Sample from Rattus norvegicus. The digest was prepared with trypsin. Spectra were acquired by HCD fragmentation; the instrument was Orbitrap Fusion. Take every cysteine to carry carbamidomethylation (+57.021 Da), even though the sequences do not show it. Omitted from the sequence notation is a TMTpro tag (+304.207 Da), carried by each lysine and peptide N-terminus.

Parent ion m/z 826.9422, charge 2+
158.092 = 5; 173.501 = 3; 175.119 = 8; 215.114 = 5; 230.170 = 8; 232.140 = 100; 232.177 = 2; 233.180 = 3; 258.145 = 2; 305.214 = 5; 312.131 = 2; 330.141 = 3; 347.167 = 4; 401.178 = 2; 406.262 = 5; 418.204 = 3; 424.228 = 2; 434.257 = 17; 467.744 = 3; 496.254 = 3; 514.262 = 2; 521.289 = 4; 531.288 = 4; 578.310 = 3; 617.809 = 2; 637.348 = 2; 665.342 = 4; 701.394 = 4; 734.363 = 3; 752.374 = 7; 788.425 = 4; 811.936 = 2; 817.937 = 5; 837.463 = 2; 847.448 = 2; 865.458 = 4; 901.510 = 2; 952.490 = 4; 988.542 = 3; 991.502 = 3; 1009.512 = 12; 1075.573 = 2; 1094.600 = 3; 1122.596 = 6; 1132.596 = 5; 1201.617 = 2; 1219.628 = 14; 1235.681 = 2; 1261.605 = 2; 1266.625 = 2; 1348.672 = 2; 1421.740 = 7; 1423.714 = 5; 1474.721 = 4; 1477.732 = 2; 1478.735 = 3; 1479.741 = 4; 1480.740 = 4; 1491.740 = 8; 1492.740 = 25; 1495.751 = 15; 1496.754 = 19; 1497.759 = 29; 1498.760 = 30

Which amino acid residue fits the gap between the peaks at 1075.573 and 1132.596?
The spacing comes out at 57.023. That corresponds to glycine (G), residue mass 57.021.

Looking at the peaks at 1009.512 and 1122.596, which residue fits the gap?
Observed 113.084, residue mass 113.084, matched to leucine or isoleucine (L/I).

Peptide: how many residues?
14 residues in total.

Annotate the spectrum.
y1 +R 175.119 | y2 +G 232.140 | y3 +D 347.167 | y4 +A 418.204 | y5 +L 531.288 | y7 +GI 701.394 | y8 +S 788.425 | y9 +L 901.510 | y10 +S 988.542 | y11 +S 1075.573 | y12 +G 1132.596 | y13 +S 1219.628 | b1 +E 434.257 | b2 +S 521.289 | b3 +G 578.310 | b4 +S 665.342 | b5 +S 752.374 | b6 +L 865.458 | b7 +S 952.490 | b8 +G 1009.512 | b9 +I 1122.596 | b10 +L 1235.681 | b12 +AD 1421.740 | y1-NH3 158.092 | y2-NH3 215.114 | y3-NH3 330.141 | y4-NH3 401.178 | y5-NH3 514.262 | y13-H2O 1201.617 | b5-H2O 734.363 | b6-H2O 847.448 | b8-H2O 991.502 | a1 406.262 | a4 637.348 | a6 837.463 | a9 1094.600 | parent-H2O^2 817.937 | int. LSG 258.145 | whole tag 305.214

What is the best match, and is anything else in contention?
ESGSSLSGILADGR
Confidence in the match: 0.99

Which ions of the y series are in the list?
y1, y2, y3, y4, y5, y7, y8, y9, y10, y11, y12 and y13.

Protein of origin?
Isoform L of Band 4.1-like protein 1 (Epb41l1, Q9WTP0-2), residues 619 to 632 (other genes whose proteins hold it: 1).

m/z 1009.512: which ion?
Peak m/z 1009.512 -> b8: the first 8 residues (ESGSSLSG), charge 1+.